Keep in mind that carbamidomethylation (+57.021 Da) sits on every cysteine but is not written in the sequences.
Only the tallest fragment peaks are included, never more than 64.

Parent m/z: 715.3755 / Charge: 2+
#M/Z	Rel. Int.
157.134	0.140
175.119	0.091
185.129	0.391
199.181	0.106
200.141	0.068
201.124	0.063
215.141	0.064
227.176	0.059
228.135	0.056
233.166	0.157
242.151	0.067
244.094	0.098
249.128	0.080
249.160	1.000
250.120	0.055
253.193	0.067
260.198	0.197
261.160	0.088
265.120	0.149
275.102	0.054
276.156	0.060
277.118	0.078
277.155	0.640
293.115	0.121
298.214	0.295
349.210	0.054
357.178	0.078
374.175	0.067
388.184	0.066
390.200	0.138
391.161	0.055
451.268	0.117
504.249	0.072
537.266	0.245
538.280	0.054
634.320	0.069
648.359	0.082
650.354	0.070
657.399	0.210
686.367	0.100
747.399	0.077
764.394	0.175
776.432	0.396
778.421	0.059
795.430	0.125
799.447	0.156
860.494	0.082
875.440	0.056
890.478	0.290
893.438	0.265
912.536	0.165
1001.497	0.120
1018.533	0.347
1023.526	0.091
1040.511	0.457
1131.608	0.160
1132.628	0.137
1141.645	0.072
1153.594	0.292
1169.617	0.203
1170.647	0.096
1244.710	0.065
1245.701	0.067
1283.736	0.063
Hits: {"LYLFENIFNEK": "99%"}
Calculated monoisotopic mass: 1428.7289 Da; Intensity explained: 38%; Backbone bonds with an ion: 8 of 10; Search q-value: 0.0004; Precursor neutral mass: 1428.736 Da; Order taken from the database: L1-Y2, E10-K11
Assignments: 276.156 -> y2 +EK; 390.200 -> y3 +N; 537.266 -> y4 +F; 650.354 -> y5 +I; 764.394 -> y6 +N; 893.438 -> y7 +E; 1040.511 -> y8 +F; 1153.594 -> y9 +L; 277.155 -> b2 +LY; 875.440 -> y7-H2O; 1023.526 -> b8-NH3; 249.160 -> a2; 357.178 -> int. ENI; 391.161 -> int. FEN; 504.249 -> int. LFEN

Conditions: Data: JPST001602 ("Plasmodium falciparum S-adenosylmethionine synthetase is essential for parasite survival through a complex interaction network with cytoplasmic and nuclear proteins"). Sample conditions: organism: Plasmodium falciparum; strain: NF54; extract: streptavidin pull-down of biotinylated proteins; method: nanoLC-MS/MS Orbitrap Exploris 480 DDA positive mode. Peptides were produced with trypsin as the protease. Fragmentation type: HCD.